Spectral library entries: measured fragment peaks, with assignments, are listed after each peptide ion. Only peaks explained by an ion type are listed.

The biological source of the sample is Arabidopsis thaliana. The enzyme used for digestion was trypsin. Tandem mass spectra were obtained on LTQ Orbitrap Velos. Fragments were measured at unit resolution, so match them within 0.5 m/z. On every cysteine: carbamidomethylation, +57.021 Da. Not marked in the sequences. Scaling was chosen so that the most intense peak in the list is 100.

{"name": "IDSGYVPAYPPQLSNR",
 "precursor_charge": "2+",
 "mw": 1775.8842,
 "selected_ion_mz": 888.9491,
 "productMz": [536.28, 607.30, 635.23, 636.26, 697.33, 774.98, 811.40, 812.40, 880.11, 948.42, 949.51, 966.43, 967.45, 974.38, 1035.45, 1142.57, 1143.59, 1241.68, 1242.70, 1401.72],
 "abundance": [2, 3, 24, 7, 3, 3, 58, 19, 7, 5, 4, 30, 15, 5, 2, 100, 55, 6, 3, 1],
 "annotation": ["b5", "a6", "b6", "b6+i", "y6-NH3", "y14²⁺", "y7", "y7+i", "precursor-H2O²⁺", "b9-H2O", "b9-H2O+i", "b9", "b9+i", "y8", "a10", "y10", "y10+i", "y11", "y11+i", "b13"]}
Confidence: 0.99